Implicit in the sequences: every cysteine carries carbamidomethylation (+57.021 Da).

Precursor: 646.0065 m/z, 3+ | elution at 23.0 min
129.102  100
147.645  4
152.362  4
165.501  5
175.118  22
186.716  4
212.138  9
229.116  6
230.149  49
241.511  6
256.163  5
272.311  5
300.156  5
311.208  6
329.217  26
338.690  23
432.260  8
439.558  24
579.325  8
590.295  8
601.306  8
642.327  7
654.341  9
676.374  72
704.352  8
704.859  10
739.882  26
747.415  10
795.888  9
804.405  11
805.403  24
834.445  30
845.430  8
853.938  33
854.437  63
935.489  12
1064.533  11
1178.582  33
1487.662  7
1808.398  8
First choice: TKVEATKNETSAPFKER (confidence 99%)
Mods: none; Calculated mass: 1935.0062 Da; Intensity explained: 68%; Bonds covered: 13 of 16; Precursor neutral mass: 1934.998 Da; Residues the ladder does not order: T1-K2, T6-K7, K15-E16
Fragment matches:
* 175.12 = y1
* 212.14 = b2-H2O
* 229.12 = VE internal
* 230.15 = b2
* 300.16 = VEA internal
* 311.21 = b3-H2O
* 329.22 = b3
* 338.69 = y5²⁺
* 432.26 = y3
* 579.33 = y4
* 676.37 = y5
* 704.35 = y12²⁺
* 704.86 = y12²⁺ 13C
* 739.88 = y13²⁺
* 747.42 = y6
* 795.89 = y14-NH3²⁺
* 804.41 = y14²⁺
* 834.45 = y7
* 845.43 = y15-NH3²⁺
* 853.94 = y15²⁺
* 854.44 = y15²⁺ 13C
* 935.49 = y8
* 1064.53 = y9
* 1178.58 = y10

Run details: The sample analysed here came from Homo sapiens. The proteins had been digested by trypsin. Peptides were fragmented with HCD.